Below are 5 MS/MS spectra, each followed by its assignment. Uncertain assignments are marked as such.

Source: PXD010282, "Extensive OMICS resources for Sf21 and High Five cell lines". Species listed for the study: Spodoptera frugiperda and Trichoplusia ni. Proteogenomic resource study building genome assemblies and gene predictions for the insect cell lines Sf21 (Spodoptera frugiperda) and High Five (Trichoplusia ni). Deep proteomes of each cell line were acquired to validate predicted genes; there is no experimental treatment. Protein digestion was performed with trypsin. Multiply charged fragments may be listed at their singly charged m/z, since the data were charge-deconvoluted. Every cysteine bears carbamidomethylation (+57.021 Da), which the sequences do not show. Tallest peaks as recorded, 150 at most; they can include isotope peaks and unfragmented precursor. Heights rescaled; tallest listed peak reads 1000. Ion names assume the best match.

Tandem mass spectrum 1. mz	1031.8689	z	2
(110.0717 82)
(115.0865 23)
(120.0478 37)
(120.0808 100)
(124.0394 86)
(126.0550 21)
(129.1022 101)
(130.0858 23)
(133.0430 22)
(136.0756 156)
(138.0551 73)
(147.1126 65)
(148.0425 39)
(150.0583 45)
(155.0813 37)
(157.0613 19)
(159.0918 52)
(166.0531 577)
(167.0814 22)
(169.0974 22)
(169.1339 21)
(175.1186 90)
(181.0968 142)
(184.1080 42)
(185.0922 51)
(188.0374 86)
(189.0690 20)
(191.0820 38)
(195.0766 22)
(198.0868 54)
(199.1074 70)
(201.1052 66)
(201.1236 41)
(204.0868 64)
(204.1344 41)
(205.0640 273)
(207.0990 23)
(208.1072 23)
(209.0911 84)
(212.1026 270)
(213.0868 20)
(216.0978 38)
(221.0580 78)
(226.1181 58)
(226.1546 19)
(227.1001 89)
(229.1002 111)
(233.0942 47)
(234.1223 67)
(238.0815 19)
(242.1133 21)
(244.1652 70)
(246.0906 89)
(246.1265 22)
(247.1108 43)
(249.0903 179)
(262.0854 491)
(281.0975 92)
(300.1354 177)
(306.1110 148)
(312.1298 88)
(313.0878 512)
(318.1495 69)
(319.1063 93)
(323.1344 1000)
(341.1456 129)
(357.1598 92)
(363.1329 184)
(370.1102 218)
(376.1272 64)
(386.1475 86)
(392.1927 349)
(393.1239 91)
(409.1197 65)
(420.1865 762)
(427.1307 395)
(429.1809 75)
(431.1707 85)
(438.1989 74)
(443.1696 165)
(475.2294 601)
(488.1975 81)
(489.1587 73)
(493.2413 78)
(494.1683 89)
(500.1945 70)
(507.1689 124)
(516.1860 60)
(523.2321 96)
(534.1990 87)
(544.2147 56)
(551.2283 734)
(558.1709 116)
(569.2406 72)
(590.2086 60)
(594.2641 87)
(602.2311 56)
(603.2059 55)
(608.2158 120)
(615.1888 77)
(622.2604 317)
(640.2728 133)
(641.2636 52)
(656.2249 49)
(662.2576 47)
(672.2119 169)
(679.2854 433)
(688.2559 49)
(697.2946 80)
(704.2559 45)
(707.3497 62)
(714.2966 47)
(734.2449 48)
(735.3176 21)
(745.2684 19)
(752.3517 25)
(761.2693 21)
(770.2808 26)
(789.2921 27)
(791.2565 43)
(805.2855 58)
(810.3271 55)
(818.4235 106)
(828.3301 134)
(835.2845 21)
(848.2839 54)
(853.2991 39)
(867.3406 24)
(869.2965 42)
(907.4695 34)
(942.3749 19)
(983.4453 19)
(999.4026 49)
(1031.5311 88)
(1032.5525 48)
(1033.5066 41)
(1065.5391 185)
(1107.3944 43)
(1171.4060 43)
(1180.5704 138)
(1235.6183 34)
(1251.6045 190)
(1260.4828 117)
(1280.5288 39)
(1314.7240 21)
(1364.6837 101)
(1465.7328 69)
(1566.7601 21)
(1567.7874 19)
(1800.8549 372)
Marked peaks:
150.0583,y1+
313.0878,y2+
370.1102,y3+
427.1307,y4+
558.1709,y5+
615.1888,y6+
672.2119,y7+
227.1001,b2+
341.1456,b3+
438.1989,b4+
569.2406,b5+
640.2728,b6+
697.2946,b7+
828.3301,b8+
942.3749,b10+
999.4026,b11+
1260.4828,b14+
409.1197,y4-H2O+
209.0911,b2-H2O+
323.1344,b3-H2O+
420.1865,b4-H2O+
551.2283,b5-H2O+
622.2604,b6-H2O+
679.2854,b7-H2O+
810.3271,b8-H2O+
867.3406,b9-H2O+
199.1074,a2+
246.0906,internal GMG
262.0854,internal GGM[+15.9949]
300.1354,internal PMA
319.1063,internal GGGM[+15.9949]
357.1598,internal PMAG
393.1239,internal M[+15.9949]GGM
488.1975,internal PMAGM
Ranked matches: {"EPNPMAGMGGGM[+15.9949]GGMGGMGGM[+31.9898]M": "85%"}
Mass error: +0.8 ppm | Explained intensity: 43% | From protein: Heat shock protein 60 (Hsp60, A0A2H1WYZ7) | Protein's organism: Spodoptera frugiperda | Measured neutral mass: 2061.723 Da

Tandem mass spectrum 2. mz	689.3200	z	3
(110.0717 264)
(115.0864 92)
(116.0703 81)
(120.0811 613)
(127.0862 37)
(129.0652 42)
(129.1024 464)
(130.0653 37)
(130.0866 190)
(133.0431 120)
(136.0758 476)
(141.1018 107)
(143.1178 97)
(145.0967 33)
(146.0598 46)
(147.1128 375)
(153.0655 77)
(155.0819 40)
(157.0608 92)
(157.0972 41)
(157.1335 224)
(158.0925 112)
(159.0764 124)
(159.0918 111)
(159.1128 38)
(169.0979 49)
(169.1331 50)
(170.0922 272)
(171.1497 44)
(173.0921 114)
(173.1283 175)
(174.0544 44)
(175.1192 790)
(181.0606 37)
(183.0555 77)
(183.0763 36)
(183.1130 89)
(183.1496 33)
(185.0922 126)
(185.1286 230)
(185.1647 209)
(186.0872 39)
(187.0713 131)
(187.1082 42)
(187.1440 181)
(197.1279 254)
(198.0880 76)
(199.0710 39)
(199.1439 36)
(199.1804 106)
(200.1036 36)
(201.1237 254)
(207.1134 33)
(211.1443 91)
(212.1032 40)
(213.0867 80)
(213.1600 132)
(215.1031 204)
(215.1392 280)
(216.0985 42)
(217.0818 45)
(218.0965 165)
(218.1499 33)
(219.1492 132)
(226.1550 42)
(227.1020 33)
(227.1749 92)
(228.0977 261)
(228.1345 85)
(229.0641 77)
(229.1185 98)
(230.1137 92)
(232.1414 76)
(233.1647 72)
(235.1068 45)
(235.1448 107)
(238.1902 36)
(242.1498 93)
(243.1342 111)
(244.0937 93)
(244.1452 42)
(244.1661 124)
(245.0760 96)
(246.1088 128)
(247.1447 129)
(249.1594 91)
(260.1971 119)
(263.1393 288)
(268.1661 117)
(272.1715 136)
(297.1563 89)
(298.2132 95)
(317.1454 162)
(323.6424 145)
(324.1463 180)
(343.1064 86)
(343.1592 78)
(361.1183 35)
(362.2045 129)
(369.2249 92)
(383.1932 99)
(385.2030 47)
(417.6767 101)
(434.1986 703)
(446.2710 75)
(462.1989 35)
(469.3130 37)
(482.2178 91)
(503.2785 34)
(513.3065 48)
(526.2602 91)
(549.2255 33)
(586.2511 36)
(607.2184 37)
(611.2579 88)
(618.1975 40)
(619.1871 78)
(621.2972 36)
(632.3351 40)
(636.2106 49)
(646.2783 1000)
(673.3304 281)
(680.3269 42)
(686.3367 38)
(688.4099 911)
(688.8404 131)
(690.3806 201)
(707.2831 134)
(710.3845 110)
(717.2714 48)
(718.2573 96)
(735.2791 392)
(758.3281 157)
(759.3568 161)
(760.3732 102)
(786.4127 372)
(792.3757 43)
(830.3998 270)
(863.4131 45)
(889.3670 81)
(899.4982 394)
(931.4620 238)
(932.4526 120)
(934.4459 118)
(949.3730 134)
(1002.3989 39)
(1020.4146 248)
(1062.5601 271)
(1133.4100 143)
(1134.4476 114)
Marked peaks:
175.1192,y1+
434.1986,y4+
549.2255,y5+
646.2783,y6+
323.6424,y6++
759.3568,y7+
830.3998,y8+
200.1036,b2+
636.2106,b5+
735.2791,b6+
949.3730,b8+
1020.4146,b9+
158.0925,y1-NH3+
183.0763,b2-NH3+
343.1064,b3-NH3+
618.1975,b5-H2O+
619.1871,b5-NH3+
717.2714,b6-H2O+
718.2573,b6-NH3+
1002.3989,b9-H2O+
707.2831,a6+
133.0431,Imm-C(cam)
324.1463,y6++ isotope
Ranked matches: {"QACM[+15.9949]EVVDAITALPDSGDR picked at isotope +2": "99%"}
Explained intensity: 24% | Measured neutral mass: 2064.938 Da (M+2 peak)

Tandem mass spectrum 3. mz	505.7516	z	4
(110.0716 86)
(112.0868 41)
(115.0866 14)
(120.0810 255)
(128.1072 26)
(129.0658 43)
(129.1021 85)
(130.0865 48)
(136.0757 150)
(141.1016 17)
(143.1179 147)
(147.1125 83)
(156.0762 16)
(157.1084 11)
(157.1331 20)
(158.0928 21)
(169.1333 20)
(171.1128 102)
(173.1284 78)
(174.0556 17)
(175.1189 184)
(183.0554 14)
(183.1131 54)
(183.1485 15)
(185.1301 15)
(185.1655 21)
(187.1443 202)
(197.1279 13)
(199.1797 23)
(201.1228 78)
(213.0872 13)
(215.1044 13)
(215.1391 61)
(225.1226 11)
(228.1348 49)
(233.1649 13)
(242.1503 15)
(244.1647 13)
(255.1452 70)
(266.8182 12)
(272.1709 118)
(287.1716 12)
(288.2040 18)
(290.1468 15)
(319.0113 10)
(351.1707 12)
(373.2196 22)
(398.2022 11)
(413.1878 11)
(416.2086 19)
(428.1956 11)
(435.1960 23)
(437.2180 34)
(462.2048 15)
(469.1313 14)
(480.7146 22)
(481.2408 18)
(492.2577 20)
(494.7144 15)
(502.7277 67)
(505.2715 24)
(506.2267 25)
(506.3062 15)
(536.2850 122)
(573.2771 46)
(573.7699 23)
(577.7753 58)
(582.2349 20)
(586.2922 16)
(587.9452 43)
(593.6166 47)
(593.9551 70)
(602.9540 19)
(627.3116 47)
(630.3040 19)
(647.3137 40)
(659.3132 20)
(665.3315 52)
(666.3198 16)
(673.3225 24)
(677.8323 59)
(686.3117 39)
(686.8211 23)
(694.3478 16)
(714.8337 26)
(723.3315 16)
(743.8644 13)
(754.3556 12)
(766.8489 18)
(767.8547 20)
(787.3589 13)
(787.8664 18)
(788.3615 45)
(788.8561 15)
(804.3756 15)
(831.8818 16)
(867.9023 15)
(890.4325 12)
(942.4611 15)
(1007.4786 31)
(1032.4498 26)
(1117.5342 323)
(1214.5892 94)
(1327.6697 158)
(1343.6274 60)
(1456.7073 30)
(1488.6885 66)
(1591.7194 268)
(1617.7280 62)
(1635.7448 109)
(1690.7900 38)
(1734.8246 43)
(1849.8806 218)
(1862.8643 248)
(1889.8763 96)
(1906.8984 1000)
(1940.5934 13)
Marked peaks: nothing assigned
Ranked matches: none found
Measured neutral mass: 2018.977 Da

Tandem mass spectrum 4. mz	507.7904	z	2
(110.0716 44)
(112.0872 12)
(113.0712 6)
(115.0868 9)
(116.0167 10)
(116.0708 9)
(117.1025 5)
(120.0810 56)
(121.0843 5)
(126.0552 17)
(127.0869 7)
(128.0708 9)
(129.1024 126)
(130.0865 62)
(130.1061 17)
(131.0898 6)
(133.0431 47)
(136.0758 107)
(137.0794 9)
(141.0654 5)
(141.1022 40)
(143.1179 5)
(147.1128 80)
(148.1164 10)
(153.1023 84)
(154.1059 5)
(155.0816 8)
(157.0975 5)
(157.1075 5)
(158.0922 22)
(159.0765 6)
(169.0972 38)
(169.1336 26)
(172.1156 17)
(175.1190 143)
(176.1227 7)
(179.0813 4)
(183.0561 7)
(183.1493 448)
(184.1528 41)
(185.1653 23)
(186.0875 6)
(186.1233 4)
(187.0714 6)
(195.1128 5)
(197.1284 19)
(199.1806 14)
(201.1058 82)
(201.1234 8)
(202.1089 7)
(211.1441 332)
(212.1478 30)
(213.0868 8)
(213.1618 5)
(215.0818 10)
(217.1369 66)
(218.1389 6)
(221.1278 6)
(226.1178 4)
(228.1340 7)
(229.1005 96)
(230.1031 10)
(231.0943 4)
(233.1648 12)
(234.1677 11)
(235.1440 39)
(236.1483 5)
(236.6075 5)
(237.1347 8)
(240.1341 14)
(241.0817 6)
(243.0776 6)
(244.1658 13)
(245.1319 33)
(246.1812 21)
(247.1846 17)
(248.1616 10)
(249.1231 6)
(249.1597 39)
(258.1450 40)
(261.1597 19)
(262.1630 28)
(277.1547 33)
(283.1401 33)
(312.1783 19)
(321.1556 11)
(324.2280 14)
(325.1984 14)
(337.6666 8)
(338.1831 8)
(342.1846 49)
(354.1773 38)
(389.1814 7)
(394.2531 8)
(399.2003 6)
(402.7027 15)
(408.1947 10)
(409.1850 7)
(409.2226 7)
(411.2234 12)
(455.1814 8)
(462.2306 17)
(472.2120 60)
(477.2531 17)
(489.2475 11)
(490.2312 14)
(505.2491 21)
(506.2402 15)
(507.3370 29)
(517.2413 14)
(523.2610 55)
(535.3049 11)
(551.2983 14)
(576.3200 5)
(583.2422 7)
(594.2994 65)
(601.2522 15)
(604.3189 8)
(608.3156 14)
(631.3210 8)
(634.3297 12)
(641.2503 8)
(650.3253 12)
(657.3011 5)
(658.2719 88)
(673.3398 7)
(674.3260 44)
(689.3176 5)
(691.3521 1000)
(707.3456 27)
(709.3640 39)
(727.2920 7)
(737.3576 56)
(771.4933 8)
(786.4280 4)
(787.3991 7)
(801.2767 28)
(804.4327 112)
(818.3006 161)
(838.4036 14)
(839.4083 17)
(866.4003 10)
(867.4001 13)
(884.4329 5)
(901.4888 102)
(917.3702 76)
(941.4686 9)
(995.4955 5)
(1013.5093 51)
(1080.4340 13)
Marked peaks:
175.1190,y1+
338.1831,y2+
409.2226,y3+
523.2610,y4+
594.2994,y5+
691.3521,y6+
804.4327,y7+
901.4888,y8+
211.1441,b2+
324.2280,b3+
157.1075,y1-H2O+
158.0922,y1-NH3+
321.1556,y2-NH3+
505.2491,y4-H2O+
674.3260,y6-NH3+
337.6666,y6-NH3++
183.1493,a2+
141.1022,internal PA-CO
169.0972,internal PA
186.0875,internal AN
283.1401,internal PAN
354.1773,internal PANA
517.2413,internal PANAY
112.0872,Imm-R-NH3
136.0758,Imm-Y
137.0794,Imm-Y isotope
176.1227,y1+ isotope
184.1528,a2+ isotope
212.1478,b2+ isotope
Ranked matches: {"IPIPANAYR": "99%"}
Mass error: +0.4 ppm | Explained intensity: 52% | Measured neutral mass: 1013.566 Da

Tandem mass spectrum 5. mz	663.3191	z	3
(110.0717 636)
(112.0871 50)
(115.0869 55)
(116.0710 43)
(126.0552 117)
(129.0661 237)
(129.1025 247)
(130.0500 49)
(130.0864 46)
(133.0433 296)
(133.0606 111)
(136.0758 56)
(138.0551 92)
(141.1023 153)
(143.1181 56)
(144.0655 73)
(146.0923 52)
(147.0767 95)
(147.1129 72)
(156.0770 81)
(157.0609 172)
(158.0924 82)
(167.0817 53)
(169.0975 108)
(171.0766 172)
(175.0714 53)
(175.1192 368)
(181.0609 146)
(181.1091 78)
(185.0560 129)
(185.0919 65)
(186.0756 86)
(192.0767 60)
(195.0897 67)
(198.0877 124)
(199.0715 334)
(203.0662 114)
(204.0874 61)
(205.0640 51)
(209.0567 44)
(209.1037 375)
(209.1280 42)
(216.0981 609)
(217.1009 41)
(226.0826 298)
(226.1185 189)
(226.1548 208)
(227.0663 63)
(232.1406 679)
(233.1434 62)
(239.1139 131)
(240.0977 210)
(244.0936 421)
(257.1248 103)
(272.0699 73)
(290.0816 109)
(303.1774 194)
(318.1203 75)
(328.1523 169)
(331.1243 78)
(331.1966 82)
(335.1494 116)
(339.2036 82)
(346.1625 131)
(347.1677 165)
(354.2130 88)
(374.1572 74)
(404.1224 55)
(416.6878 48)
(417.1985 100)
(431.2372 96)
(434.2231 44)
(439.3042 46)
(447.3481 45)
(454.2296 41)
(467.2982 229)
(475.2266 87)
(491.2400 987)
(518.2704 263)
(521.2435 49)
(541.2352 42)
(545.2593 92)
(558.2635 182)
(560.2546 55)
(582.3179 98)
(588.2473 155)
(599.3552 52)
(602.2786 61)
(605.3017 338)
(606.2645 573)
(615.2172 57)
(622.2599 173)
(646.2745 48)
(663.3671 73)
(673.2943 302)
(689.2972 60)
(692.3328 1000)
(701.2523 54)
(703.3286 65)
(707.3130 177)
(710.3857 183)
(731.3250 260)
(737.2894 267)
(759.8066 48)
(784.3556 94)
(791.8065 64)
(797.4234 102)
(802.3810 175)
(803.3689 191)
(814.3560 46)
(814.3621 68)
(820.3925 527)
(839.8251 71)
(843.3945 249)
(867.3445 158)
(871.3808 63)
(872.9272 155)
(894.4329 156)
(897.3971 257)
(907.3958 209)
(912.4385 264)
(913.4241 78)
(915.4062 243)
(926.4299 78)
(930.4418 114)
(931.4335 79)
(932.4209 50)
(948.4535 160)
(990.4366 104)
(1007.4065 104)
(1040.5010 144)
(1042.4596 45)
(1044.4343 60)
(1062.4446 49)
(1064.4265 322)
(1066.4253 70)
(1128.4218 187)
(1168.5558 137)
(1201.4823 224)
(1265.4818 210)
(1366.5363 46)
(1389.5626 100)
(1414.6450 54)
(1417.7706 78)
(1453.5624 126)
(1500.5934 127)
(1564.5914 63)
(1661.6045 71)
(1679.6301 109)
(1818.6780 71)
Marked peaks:
175.1192,y1+
232.1406,y2+
303.1774,y3+
431.2372,y4+
518.2704,y5+
605.3017,y6+
692.3328,y7+
820.3925,y8+
948.4535,y9+
930.4418,y17++
226.1548,b2+
354.2130,b3+
467.2982,b4+
582.3179,b5+
710.3857,b6+
797.4234,b7+
912.4385,b8+
1040.5010,b9+
1168.5558,b10+
843.3945,b15++
158.0924,y1-NH3+
802.3810,y8-H2O+
803.3689,y8-NH3+
931.4335,y9-NH3+
209.1280,b2-NH3+
169.0975,b3-NH3++
894.4329,b8-H2O+
439.3042,a4+
257.1248,internal QAG
331.1243,internal N[+0.9840]QS
339.2036,internal PQI
454.2296,internal PQIN[+0.9840]
112.0871,Imm-R-NH3
233.1434,y2+ isotope
Ranked matches: {"KPQIN[+0.9840]QSDQQQSSSQAGR": "98%"}
Mass error: -0.0 ppm | Explained intensity: 30% | Measured neutral mass: 1986.935 Da